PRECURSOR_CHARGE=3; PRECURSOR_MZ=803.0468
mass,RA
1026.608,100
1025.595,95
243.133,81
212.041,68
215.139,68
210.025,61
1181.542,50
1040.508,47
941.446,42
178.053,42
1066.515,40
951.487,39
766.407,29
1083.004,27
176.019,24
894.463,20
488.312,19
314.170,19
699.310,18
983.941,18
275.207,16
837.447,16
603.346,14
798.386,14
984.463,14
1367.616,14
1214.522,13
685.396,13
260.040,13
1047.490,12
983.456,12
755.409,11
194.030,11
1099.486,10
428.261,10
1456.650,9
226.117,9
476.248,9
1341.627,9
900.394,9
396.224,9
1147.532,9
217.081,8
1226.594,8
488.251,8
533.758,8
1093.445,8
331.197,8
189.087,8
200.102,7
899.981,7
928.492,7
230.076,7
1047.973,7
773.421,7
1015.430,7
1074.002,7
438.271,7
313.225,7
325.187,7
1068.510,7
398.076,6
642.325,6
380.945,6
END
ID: LEAQGGRGGDVWDDGGAYDNVKK [99%]
Precursor error: -0.6 ppm | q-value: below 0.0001 | Measured neutral mass: 2406.119 Da
Fragment matches: [(275.21, "y2"), (488.31, "y4"), (603.35, "y5"), (766.41, "y6"), (837.45, "y7"), (894.46, "y8"), (951.49, "y9"), (476.25, "y9++"), (1066.52, "y10"), (533.76, "y10++"), (1181.54, "y11"), (1367.62, "y12"), (983.46, "y19++"), (1047.49, "y20++"), (1083.00, "y21++"), (1147.53, "y22++"), (243.13, "b2"), (314.17, "b3"), (941.45, "b10"), (1040.51, "b11"), (1226.59, "b12"), (1341.63, "b13"), (1456.65, "b14"), (1074.00, "y21-H2O++"), (215.14, "a2"), (200.10, "AQ internal"), (230.08, "DN internal")]

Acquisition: Sample organism: Arabidopsis thaliana. Proteolysis: trypsin.